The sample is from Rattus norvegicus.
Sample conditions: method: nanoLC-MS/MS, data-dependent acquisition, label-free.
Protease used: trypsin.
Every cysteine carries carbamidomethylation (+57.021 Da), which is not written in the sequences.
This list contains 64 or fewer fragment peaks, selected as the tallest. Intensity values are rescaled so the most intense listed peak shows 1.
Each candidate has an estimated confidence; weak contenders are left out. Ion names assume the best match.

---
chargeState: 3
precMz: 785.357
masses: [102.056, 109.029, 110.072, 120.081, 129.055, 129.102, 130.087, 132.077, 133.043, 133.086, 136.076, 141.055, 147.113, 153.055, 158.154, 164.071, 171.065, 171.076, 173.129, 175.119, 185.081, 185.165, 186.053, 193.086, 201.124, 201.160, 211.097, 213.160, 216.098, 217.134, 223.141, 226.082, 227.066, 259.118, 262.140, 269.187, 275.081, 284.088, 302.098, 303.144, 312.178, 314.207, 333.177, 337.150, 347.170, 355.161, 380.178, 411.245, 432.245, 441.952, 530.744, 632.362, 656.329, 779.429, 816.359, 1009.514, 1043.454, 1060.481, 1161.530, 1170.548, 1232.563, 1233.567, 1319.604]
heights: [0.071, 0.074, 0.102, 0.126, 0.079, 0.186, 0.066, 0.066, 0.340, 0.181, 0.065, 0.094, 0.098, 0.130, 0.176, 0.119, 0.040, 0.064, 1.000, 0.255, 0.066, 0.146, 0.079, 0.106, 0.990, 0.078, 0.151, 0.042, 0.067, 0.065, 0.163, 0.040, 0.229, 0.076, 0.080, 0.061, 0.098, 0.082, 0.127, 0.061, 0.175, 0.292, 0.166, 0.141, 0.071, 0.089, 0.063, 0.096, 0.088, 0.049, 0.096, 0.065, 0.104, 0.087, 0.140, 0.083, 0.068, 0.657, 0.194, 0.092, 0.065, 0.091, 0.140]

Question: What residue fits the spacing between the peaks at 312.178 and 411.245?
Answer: For a gap of 99.067, the match is valine (V), with residue mass 99.068.

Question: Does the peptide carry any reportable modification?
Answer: No, nothing to report.

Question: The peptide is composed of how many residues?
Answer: Peptide length = 20 residues.

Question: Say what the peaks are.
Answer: immonium H 110.072, immonium F 120.081, immonium C(cam) 133.043, a2 173.129, y1 175.119, internal IV-CO 185.165, b2 201.124, internal IV 213.160, internal TN 216.098, internal NC 275.081, y2 312.178, b3 314.207, y3 411.245, y8^2 530.744, y5 656.329, y6 816.359, y8-NH3 1043.454, y8 1060.481, y9 1161.530, y10 1232.563, y10 M+1 1233.567, y11 1319.604

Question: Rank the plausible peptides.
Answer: SLIVSTNCCSATPFCNMVHR (prob. 0.99)